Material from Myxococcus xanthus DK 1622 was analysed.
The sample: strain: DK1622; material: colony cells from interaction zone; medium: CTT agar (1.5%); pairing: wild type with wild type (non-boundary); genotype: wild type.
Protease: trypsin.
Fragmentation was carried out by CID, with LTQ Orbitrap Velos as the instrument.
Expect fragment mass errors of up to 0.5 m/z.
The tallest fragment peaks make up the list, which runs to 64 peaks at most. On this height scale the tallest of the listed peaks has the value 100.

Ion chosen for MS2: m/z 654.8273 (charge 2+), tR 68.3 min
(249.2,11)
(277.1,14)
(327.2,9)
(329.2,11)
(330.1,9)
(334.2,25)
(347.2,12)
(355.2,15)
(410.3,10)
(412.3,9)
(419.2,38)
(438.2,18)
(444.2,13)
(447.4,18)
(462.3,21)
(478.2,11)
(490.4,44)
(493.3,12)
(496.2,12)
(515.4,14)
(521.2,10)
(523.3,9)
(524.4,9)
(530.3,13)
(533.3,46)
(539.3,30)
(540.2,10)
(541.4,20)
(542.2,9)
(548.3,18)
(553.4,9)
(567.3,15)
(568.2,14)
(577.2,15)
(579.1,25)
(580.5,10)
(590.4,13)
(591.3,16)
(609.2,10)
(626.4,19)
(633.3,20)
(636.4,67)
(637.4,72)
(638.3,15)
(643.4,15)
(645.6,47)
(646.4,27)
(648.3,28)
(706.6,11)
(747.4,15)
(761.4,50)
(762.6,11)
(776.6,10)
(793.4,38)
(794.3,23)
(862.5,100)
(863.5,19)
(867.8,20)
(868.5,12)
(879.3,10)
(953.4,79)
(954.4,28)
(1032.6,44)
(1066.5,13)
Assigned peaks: a2 249.2 | b2 277.1 | y3-H2O 329.2 | b3 334.2 | y3 347.2 | y4-H2O 444.2 | b4 447.4 | y4 462.3 | b5-H2O 530.3 | y5 533.3 | b5 548.3 | b6-H2O 643.4 | precursor-H2O^2 645.6 | y6 648.3 | y7 761.4 | y8 862.5 | y8 13C 863.5 | y10 1032.6
Candidate peptides:
1. FEGLTLDADTAR (prob. 0.99)
Modified residues: none | Calculated mass: 1307.6357 Da | Precursor mass error: +3.3 ppm | Bond coverage: 8 of 11 | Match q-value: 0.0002 | Source protein: Peptidyl-dipeptidase A (MXAN_3581, Q1D6F2) | Location: 111-122 | Measured neutral mass: 1307.640 Da | Order taken from the database: F1-E2, T10-R12